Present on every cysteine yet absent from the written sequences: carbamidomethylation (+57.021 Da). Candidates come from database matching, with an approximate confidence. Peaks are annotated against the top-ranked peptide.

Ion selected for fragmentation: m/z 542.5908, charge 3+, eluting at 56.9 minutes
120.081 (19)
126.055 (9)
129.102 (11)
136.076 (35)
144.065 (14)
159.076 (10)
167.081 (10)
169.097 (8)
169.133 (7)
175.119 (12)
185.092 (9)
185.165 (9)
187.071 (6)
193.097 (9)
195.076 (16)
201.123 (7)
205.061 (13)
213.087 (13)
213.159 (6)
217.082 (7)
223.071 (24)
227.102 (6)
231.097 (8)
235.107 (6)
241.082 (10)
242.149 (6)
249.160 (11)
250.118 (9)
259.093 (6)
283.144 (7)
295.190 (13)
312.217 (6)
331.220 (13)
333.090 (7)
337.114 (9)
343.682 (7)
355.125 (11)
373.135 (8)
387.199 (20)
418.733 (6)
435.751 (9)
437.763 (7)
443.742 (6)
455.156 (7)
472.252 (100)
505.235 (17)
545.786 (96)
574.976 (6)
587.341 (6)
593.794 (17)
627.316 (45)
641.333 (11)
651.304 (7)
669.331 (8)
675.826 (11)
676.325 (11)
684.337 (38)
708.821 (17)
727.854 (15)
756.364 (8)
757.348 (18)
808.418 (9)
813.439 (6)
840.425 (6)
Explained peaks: 120.081: immonium F | 136.076: immonium Y | 144.065: a1 | 167.081: int. SP-H2O | 175.119: y1 | 185.092: int. SP | 201.123: int. LS | 227.102: int. PE | 231.097: a2 | 241.082: b2-H2O | 259.093: b2 | 331.220: y2 | 343.682: y5^2+ | 355.125: b3-H2O | 373.135: b3 | 387.199: y6^2+ | 443.742: y7^2+ | 472.252: y8^2+ | 545.786: y9^2+ | 627.316: y10^2+ | 669.331: y5-NH3 | 675.826: y11-NH3^2+ | 676.325: y11-NH3^2+ M+1 | 684.337: y11^2+ | 727.854: y12^2+ | 756.364: y6-NH3
Best candidate: [+42.0106]-ESNYFGLSPEERR
P(correct): 99%
Other possibilities: nothing close
Theoretical neutral mass: 1624.7481 Da
Share of listed intensity explained: 59%
Cleavages seen: 10 of 12
Observed mass: 1624.751 Da
Stretches of unproven order: P9-E11

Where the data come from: Origin (species): Homo sapiens. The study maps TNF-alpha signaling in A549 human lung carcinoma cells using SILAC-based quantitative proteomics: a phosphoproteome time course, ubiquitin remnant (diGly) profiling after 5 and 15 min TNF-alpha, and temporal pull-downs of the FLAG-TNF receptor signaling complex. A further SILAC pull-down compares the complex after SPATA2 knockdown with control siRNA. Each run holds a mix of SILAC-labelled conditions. Sample details: strain: A549; material: cells; treatment: TNF-alpha; extract: FLAG-TNF receptor complex pull-down, in-gel digestion; method: SILAC labelling; fraction: 2. Proteins were cut into peptides with trypsin. Peptides were fragmented with HCD.